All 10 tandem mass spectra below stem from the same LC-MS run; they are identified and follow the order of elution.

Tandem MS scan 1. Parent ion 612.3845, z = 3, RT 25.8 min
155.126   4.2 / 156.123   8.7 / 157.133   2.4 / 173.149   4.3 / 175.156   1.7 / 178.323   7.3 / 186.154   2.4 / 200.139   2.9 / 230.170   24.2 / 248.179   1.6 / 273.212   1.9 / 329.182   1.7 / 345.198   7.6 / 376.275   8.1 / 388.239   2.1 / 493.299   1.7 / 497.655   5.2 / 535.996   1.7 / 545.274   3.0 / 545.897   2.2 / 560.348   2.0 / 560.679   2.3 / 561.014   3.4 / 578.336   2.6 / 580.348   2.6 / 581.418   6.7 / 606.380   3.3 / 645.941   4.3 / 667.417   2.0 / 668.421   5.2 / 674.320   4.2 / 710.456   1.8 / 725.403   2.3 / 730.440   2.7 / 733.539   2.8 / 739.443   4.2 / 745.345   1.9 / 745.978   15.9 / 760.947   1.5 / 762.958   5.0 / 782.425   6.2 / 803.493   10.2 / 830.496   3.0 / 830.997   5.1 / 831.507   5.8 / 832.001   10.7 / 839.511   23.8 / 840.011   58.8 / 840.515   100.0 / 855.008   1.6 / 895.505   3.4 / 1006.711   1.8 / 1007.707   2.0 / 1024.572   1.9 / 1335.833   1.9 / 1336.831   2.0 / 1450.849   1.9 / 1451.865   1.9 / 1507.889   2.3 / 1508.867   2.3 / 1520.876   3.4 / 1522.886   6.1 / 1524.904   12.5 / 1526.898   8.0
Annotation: 376.275: y1 | 733.539: y2 | 545.897: y3^2+ | 581.418: y4^2+ | 645.941: y5^2+ | 710.456: y6^2+ | 745.978: y7^2+ | 497.655: y7^3+ | 345.198: b1 | 545.274: b3 | 674.320: b4 | 745.345: b5 | 730.440: b7^2+ | 388.239: a2 | 606.380: precursor-H2O^3+ | 230.170: whole tag
Shortlist: {"[+229.1629]-DAEEAK[+229.1629]K[+229.1629]K[+229.1629]": 0.90}
Mods: a TMT 6/10/11-plex tag on the N-terminus, a TMT 6/10/11-plex tag on K6, a TMT 6/10/11-plex tag on K7 and a TMT 6/10/11-plex tag on K8 | Molecular formula: C70[13C]16H147N15[15N]4O23 | Calculated monoisotopic mass: 1834.1335 Da | Share of listed intensity explained: 21% | Neutral mass: 1834.132 Da

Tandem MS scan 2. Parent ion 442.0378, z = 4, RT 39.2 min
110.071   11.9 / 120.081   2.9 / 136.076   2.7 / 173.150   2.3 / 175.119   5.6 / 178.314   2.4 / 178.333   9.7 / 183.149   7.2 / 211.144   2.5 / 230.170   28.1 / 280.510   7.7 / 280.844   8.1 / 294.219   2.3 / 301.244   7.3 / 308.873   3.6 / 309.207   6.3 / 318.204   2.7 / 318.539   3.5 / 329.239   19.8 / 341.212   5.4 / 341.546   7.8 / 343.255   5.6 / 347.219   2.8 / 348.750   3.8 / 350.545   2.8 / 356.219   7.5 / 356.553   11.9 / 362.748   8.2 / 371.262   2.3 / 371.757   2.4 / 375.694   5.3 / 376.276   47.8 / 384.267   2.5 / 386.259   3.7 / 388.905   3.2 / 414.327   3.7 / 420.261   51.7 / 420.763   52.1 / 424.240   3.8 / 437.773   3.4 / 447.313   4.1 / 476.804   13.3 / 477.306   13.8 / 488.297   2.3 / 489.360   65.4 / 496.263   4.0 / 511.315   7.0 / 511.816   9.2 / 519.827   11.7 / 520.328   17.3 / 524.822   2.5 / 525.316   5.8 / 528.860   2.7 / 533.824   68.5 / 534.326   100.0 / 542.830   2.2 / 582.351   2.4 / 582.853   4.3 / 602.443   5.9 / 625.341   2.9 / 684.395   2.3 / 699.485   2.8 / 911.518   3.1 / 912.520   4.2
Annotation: 376.276: y1 | 489.360: y2 | 602.443: y3 | 294.219: b1^2+ | 362.748: b2^2+ | 420.261: b3^2+ | 280.510: b3^3+ | 476.804: b4^2+ | 318.204: b4^3+ | 533.824: b5^2+ | 356.219: b5^3+ | 582.351: b6^2+ | 524.822: b5-H2O^2+ | 525.316: b5-NH3^2+ | 183.149: internal PL-CO | 211.144: internal PL | 110.071: imm H | 230.170: whole tag | 280.844: b3^3+ M+1 | 420.763: b3^2+ M+1 | 477.306: b4^2+ M+1
Shortlist: {"[+229.1629]-K[+229.1629]HDLNPLIK[+229.1629]": 0.99}
Mods: a TMT 6/10/11-plex tag on the N-terminus, a TMT 6/10/11-plex tag on K1 and a TMT 6/10/11-plex tag on K9 | Molecular formula: C73[13C]12H144N17[15N]3O19 | Calculated monoisotopic mass: 1764.1230 Da | Share of listed intensity explained: 57% | Neutral mass: 1764.122 Da

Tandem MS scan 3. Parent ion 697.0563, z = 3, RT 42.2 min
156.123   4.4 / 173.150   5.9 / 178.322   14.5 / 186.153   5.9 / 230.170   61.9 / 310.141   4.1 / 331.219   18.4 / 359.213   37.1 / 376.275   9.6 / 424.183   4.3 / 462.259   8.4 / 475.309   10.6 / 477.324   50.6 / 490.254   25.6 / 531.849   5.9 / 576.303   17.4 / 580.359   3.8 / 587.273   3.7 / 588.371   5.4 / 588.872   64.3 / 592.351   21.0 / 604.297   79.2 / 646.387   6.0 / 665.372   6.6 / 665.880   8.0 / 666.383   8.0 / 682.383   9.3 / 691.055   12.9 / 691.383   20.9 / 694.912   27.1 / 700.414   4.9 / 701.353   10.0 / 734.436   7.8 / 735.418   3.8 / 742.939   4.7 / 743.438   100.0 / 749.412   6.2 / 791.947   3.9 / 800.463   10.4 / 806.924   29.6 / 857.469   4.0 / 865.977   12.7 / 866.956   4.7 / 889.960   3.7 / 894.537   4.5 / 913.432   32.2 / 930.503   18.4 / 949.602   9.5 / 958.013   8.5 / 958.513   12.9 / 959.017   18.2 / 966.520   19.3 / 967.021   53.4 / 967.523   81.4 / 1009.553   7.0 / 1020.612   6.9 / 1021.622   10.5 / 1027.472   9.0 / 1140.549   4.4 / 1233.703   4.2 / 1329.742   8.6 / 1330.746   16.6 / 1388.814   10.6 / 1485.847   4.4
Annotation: 376.275: y1 | 477.324: y2 | 592.351: y3 | 949.602: y4 | 475.309: y4^2+ | 531.849: y5^2+ | 588.872: y6^2+ | 646.387: y7^2+ | 1388.814: y8 | 694.912: y8^2+ | 743.438: y9^2+ | 800.463: y10^2+ | 865.977: y11^2+ | 359.213: b1 | 490.254: b2 | 604.297: b3 | 701.353: b4 | 913.432: b6 | 1027.472: b7 | 1140.549: b8 | 749.412: b9^2+ | 806.924: b10^2+ | 580.359: y6-NH3^2+ | 734.436: y9-H2O^2+ | 791.947: y10-NH3^2+ | 857.469: y11-NH3^2+ | 587.273: b3-NH3 | 331.219: a1 | 462.259: a2 | 576.303: a3 | 691.055: precursor-H2O^3+ | 691.383: precursor-NH3^3+ | 310.141: internal PPD | 424.183: internal NPPD | 230.170: whole tag
Shortlist: {"[+229.1629]-EMNPPDNIK[+229.1629]DTK[+229.1629]": 0.99}
Mods: a TMT 6/10/11-plex tag on the N-terminus, a TMT 6/10/11-plex tag on K9 and a TMT 6/10/11-plex tag on K12 | Molecular formula: C82[13C]12H156N19[15N]3O28S | Calculated monoisotopic mass: 2088.1494 Da | Share of listed intensity explained: 67% | Neutral mass: 2088.147 Da

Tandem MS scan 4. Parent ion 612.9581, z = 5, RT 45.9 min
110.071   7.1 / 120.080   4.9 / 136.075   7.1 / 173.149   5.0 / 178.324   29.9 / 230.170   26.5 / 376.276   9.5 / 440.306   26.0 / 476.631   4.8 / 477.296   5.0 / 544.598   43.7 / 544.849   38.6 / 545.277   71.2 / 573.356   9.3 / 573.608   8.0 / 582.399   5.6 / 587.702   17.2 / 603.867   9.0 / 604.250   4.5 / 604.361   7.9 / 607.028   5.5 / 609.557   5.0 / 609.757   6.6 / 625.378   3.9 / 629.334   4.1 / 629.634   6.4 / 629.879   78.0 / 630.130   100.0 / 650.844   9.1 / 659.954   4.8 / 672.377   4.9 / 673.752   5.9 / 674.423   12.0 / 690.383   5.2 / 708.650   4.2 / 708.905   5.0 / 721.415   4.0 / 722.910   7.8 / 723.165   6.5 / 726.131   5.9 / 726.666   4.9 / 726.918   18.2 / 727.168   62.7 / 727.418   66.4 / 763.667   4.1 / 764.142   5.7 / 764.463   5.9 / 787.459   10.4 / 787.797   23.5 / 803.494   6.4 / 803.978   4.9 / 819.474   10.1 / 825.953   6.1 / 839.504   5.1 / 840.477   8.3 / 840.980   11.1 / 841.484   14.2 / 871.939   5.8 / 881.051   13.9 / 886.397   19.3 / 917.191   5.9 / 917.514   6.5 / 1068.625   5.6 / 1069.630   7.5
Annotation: 376.276: y1 | 659.954: y5^2+ | 440.306: y5^3+ | 881.051: y9^2+ | 587.702: y9^3+ | 764.142: y12^3+ | 839.504: y14^3+ | 545.277: b3 | 886.397: b6 | 650.844: b8^2+ | 871.939: b12^2+ | 609.557: precursor-NH3^5+ | 230.170: whole tag | 609.757: precursor-NH3^5+ M+1
Shortlist: {"[+229.1629]-EADPEDGK[+229.1629]PVMDK[+229.1629]VK[+229.1629]EK[+229.1629]": 0.90}
Mods: a TMT 6/10/11-plex tag on the N-terminus, a TMT 6/10/11-plex tag on K8, a TMT 6/10/11-plex tag on K13, a TMT 6/10/11-plex tag on K15 and a TMT 6/10/11-plex tag on K17 | Molecular formula: C121[13C]20H235N26[15N]5O40S | Calculated monoisotopic mass: 3059.7551 Da | Share of listed intensity explained: 24% | Neutral mass: 3059.754 Da

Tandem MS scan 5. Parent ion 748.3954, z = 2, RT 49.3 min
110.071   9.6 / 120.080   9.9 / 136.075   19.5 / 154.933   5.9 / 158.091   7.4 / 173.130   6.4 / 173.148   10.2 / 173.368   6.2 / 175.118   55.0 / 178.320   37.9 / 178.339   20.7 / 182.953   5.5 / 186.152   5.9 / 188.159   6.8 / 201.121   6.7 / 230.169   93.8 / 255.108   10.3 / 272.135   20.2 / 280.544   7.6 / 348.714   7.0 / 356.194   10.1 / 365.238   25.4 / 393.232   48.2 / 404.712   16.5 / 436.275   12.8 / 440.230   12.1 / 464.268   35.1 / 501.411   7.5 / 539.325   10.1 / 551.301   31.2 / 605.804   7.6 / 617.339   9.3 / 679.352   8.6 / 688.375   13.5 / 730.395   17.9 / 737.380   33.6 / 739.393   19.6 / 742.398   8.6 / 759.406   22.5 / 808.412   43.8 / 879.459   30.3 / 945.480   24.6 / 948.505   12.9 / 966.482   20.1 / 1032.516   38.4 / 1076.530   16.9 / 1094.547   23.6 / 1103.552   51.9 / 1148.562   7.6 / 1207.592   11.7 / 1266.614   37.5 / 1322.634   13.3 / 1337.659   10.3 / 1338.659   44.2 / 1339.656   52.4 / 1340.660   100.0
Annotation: 175.118: y1 | 617.339: y5 | 688.375: y6 | 759.406: y7 | 945.480: y8 | 1032.516: y9 | 1103.552: y10 | 393.232: b1 | 464.268: b2 | 551.301: b3 | 737.380: b4 | 808.412: b5 | 879.459: b6 | 966.482: b7 | 1094.547: b8 | 158.091: y1-NH3 | 272.135: y2-NH3 | 1076.530: b8-H2O | 365.238: a1 | 436.275: a2 | 739.393: precursor-H2O^2+ | 356.194: internal QIN | 136.075: imm Y | 230.169: whole tag
Shortlist: {"[+229.1629]-YASWAASQINR": 0.99}
Mods: a TMT 6/10/11-plex tag on the N-terminus | Molecular formula: C64[13C]4H103N18[15N]O19 | Calculated monoisotopic mass: 1494.7782 Da | Share of listed intensity explained: 57% | Neutral mass: 1494.776 Da

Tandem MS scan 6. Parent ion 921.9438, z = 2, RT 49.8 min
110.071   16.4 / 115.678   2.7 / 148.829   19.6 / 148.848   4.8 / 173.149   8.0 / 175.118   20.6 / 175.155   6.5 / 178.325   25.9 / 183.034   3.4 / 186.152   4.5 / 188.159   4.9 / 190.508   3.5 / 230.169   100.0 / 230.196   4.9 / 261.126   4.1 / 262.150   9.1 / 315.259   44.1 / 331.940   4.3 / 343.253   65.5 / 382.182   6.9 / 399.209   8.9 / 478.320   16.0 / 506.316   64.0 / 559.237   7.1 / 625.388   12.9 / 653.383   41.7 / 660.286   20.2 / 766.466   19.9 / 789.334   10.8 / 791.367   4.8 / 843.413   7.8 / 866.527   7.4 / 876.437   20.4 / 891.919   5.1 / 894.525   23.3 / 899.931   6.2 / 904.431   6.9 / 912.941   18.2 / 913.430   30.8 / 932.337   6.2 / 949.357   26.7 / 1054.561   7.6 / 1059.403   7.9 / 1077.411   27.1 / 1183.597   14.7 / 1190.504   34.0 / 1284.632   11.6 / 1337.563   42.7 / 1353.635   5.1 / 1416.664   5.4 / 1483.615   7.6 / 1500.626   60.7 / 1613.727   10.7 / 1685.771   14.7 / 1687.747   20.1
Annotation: 175.118: y1 | 262.150: y2 | 399.209: y3 | 559.237: y4 | 660.286: y5 | 789.334: y6 | 949.357: y7 | 1077.411: y8 | 1190.504: y9 | 1337.563: y10 | 1500.626: y11 | 343.253: b1 | 506.316: b2 | 653.383: b3 | 766.466: b4 | 894.525: b5 | 1054.561: b6 | 1183.597: b7 | 1284.632: b8 | 791.367: b10^2+ | 382.182: y3-NH3 | 932.337: y7-NH3 | 1059.403: y8-H2O | 1483.615: y11-NH3 | 315.259: a1 | 478.320: a2 | 625.388: a3 | 866.527: a5 | 912.941: precursor-H2O^2+ | 913.430: precursor-NH3^2+ | 110.071: imm H | 230.169: whole tag
Shortlist: {"[+229.1629]-LYFLQC[+57.0215]ETC[+57.0215]HSR": 0.99}
Mods: a TMT 6/10/11-plex tag on the N-terminus, carbamidomethylation on C6 and carbamidomethylation on C9 | Molecular formula: C77[13C]4H124N21[15N]O23S2 | Calculated monoisotopic mass: 1841.8756 Da | Share of listed intensity explained: 80% | Neutral mass: 1841.873 Da

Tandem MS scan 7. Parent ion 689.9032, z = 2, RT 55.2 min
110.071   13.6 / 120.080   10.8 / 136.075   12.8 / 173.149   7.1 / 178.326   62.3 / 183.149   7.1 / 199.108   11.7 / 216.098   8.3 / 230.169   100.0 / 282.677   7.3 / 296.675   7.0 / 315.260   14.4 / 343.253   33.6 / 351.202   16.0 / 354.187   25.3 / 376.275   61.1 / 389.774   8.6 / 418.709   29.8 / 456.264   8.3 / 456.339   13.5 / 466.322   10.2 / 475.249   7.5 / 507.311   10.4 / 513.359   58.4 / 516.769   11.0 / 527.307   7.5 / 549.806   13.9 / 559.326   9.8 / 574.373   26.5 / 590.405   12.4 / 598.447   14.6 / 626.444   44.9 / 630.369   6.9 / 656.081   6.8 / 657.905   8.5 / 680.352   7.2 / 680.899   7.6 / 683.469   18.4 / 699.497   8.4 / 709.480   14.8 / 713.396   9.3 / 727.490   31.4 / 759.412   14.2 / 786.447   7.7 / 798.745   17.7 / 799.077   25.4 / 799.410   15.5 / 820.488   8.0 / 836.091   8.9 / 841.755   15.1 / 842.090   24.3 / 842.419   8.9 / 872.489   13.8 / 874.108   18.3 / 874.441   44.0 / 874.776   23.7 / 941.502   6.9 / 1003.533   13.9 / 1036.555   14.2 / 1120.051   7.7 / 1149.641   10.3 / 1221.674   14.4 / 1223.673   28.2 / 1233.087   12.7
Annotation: 376.275: y1 | 507.311: y2 | 820.488: y5 | 1036.555: y7 | 343.253: b1 | 559.326: b3 | 630.369: b4 | 759.412: b5 | 872.489: b6 | 1003.533: b7 | 315.260: a1 | 680.899: precursor-H2O^2+ | 230.169: whole tag
Shortlist: {"[+229.1629]-LSEAELMK[+229.1629]": 0.99}
Mods: a TMT 6/10/11-plex tag on the N-terminus and a TMT 6/10/11-plex tag on K8 | Molecular formula: C55[13C]8H109N11[15N]2O18S | Calculated monoisotopic mass: 1377.7943 Da | Share of listed intensity explained: 27% | Neutral mass: 1377.792 Da

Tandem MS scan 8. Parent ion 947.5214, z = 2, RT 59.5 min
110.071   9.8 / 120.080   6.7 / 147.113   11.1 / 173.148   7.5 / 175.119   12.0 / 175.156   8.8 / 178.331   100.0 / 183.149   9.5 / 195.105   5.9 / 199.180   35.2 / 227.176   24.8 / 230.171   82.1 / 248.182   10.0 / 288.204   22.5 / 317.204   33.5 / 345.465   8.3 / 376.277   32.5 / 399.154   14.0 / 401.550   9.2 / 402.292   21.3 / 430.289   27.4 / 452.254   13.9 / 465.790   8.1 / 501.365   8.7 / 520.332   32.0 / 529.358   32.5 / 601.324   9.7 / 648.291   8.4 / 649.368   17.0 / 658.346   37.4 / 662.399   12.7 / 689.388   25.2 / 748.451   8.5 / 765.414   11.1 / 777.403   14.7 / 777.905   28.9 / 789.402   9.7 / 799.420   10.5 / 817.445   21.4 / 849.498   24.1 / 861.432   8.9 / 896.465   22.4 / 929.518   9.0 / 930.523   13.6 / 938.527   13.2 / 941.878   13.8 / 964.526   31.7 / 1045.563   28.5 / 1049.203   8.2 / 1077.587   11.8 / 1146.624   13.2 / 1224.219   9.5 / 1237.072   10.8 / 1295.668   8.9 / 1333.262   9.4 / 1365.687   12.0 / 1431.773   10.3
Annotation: 376.277: y1 | 520.332: y3 | 649.368: y4 | 748.451: y5 | 849.498: y6 | 964.526: y7 | 1077.587: y8 | 1365.687: y10 | 317.204: b1 | 430.289: b2 | 529.358: b3 | 689.388: b4 | 817.445: b5 | 930.523: b6 | 1045.563: b7 | 1146.624: b8 | 799.420: b5-H2O | 402.292: a2 | 501.365: a3 | 938.527: precursor-H2O^2+ | 230.171: whole tag
Shortlist: {"[+229.1629]-SIVC[+57.0215]QIDTVEGSK[+229.1629]": 0.99}
Mods: a TMT 6/10/11-plex tag on the N-terminus, carbamidomethylation on C4 and a TMT 6/10/11-plex tag on K13 | Molecular formula: C75[13C]8H142N18[15N]2O27S | Calculated monoisotopic mass: 1893.0283 Da | Share of listed intensity explained: 47% | Neutral mass: 1893.028 Da

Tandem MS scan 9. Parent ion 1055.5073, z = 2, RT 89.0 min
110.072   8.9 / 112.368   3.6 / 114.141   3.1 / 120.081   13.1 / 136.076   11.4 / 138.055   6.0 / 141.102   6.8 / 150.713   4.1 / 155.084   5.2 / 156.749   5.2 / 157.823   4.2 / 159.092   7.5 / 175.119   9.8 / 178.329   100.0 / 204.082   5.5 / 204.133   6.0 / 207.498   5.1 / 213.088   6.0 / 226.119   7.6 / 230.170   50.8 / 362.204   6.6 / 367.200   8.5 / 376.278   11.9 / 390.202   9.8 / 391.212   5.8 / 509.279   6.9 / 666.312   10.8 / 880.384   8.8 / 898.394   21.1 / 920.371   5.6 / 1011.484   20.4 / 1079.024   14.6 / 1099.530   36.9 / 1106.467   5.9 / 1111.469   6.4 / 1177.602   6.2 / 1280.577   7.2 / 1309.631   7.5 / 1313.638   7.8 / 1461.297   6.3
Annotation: 175.119: y1 | 1099.530: y8 | 390.202: b1 | 666.312: b3 | 898.394: b5 | 1011.484: b6 | 880.384: b5-H2O | 362.204: a1 | 509.279: a2 | 120.081: imm F | 136.076: imm Y | 230.170: whole tag
Shortlist: {"[+229.1629]-C[+57.0215]FEMTIPQFQNFYR": 0.90}
Mods: a TMT 6/10/11-plex tag on the N-terminus and carbamidomethylation on C1 | Molecular formula: C94[13C]4H141N22[15N]O25S2 | Calculated monoisotopic mass: 2109.0015 Da | Share of listed intensity explained: 43% | Neutral mass: 2109.000 Da

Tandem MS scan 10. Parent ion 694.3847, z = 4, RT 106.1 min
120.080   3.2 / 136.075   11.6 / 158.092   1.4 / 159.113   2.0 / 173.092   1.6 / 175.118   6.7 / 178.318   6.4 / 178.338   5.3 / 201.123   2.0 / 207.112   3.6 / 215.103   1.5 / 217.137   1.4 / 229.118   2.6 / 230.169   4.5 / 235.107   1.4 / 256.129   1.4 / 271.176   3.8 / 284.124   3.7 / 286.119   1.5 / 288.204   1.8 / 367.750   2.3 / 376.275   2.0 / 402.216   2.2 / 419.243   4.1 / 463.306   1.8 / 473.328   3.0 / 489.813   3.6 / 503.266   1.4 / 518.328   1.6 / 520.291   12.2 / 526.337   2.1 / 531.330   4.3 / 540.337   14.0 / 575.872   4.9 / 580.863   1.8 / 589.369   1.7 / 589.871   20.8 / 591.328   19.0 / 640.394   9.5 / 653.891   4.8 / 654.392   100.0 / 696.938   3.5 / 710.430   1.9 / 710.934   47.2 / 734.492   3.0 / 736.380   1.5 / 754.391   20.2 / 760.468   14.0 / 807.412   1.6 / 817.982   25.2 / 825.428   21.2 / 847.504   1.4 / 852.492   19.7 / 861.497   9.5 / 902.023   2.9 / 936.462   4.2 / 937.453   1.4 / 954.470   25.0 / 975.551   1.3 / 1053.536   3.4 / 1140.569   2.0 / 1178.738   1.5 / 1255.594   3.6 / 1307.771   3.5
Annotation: 175.118: y1 | 288.204: y2 | 419.243: y3 | 520.291: y4 | 591.328: y5 | 754.391: y6 | 825.428: y7 | 954.470: y8 | 1053.536: y9 | 1140.569: y10 | 1255.594: y11 | 734.492: b2 | 367.750: b2^2+ | 489.813: b4^2+ | 540.337: b5^2+ | 1178.738: b6 | 589.871: b6^2+ | 1307.771: b7 | 654.392: b7^2+ | 710.934: b8^2+ | 760.468: b9^2+ | 817.982: b10^2+ | 861.497: b11^2+ | 975.551: b13^2+ | 158.092: y1-NH3 | 271.176: y2-NH3 | 402.216: y3-NH3 | 503.266: y4-NH3 | 736.380: y6-H2O | 807.412: y7-H2O | 936.462: y8-H2O | 531.330: b5-H2O^2+ | 580.863: b6-H2O^2+ | 852.492: b11-H2O^2+ | 902.023: b12-H2O^2+ | 173.092: internal AT | 201.123: internal TV | 207.112: internal AY-CO | 215.103: internal VD | 229.118: internal VE | 235.107: internal AY | 120.080: imm F | 136.075: imm Y | 230.169: whole tag
Shortlist: {"[+229.1629]-FK[+229.1629]PFTVEIVDSVEAYATMLR": 0.99}
Mods: a TMT 6/10/11-plex tag on the N-terminus and a TMT 6/10/11-plex tag on K2 | Molecular formula: C123[13C]8H206N26[15N]2O35S | Calculated monoisotopic mass: 2773.5130 Da | Share of listed intensity explained: 88% | Neutral mass: 2773.510 Da

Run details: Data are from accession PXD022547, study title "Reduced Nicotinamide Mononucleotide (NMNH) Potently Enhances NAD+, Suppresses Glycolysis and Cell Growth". The material is from Homo sapiens. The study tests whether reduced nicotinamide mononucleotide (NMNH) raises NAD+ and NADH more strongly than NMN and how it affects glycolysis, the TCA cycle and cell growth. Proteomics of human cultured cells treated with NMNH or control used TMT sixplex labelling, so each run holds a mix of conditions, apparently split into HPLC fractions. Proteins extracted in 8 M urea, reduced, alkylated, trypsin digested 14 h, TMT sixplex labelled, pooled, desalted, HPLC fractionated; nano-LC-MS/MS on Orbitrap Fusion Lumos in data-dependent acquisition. The peptides come from proteins digested with trypsin. Peptides were fragmented with HCD and the spectra were recorded on Orbitrap Fusion Lumos.